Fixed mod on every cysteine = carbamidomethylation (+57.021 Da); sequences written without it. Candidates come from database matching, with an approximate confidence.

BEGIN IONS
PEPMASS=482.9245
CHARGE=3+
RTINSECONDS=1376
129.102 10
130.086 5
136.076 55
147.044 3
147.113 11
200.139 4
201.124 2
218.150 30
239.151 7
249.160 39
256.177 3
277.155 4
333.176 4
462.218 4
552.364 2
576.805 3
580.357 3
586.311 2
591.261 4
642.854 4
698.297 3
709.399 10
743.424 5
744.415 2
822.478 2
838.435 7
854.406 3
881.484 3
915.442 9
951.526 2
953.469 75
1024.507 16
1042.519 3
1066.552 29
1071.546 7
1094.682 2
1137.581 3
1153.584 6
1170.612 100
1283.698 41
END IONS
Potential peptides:
* YIVRPNIEEDAK, probability 0.99
Modifications: none | Precursor mass error: +0.2 ppm | Share of listed intensity explained: 66% | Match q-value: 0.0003 | Taxon: Staphylococcus aureus
Peak labels: {"129.10": "y1-H2O", "130.09": "y1-NH3", "136.08": "Y immonium", "147.11": "y1", "200.14": "y2-H2O", "201.12": "y2-NH3", "218.15": "y2", "249.16": "a2", "256.18": "internal VR", "277.16": "b2", "333.18": "y3", "462.22": "y4", "576.81": "y10-H2O 2+", "591.26": "y5", "698.30": "internal PNIEED", "743.42": "b6", "915.44": "y8", "1071.55": "y9", "1153.58": "y10-NH3", "1170.61": "y10", "1283.70": "y11"}

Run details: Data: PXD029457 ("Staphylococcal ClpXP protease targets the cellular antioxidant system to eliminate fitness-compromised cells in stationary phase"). Species of origin: Staphylococcus aureus. Digestion protease: trypsin. Measurements were performed with Orbitrap Fusion Lumos as the instrument.